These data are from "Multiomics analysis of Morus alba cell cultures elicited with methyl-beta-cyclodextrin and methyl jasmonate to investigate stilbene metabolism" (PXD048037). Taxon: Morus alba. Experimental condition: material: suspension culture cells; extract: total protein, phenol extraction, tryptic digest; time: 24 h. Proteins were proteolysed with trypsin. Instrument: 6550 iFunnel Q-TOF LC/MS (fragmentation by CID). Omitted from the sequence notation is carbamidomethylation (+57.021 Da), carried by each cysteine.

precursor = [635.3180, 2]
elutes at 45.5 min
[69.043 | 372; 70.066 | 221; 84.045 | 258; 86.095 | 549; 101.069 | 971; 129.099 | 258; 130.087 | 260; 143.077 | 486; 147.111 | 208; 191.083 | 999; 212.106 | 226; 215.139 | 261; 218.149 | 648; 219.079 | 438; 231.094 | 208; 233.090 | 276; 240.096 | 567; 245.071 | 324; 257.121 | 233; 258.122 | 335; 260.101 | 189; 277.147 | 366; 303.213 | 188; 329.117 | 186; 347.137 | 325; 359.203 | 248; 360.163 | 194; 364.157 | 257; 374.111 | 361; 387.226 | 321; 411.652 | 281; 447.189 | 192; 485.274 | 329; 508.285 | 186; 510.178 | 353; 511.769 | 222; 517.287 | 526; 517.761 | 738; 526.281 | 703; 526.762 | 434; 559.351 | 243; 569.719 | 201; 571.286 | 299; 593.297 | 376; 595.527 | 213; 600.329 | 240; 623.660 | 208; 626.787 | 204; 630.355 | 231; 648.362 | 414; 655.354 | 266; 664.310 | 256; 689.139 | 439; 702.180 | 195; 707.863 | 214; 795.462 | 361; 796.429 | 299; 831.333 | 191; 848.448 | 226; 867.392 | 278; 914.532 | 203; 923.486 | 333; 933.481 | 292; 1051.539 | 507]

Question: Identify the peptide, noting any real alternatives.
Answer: SMQQFTESLAK
Match confidence: 90%

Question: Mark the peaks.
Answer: 84.045 E-18 immonium, 86.095 L/I immonium, 130.087 y1-17, 147.111 y1, 191.083 a2, 218.149 y2, 219.079 b2, 347.137 b3, 517.761 y9-17^2, 526.281 y9^2, 626.787 prec-17^2, 630.355 y6-18, 648.362 y6, 923.486 y8, 1051.539 y9

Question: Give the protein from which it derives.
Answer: C2 domain-containing protein (L484_009515, W9RCA0, Morus notabilis), residues 382 to 392.

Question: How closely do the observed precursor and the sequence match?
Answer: Error in ppm: +11.3 (calculated m/z 635.3108).

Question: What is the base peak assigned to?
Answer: m/z 191.083: a2, the first 2 residues (SM), charge 1+, minus CO.